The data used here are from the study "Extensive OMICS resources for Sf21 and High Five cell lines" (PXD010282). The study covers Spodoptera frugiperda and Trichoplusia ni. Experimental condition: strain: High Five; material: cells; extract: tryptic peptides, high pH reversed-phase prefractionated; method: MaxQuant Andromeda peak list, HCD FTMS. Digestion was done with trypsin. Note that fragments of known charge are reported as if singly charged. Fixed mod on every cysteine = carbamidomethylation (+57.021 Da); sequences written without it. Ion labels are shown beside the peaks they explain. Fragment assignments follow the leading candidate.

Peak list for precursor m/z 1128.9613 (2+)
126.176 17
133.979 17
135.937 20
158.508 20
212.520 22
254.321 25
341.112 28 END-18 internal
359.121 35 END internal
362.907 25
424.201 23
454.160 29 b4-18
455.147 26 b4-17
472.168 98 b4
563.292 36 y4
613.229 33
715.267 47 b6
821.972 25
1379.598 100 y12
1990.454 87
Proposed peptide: (+42.01)-AENDWGYSCENGPATWTEK - 60%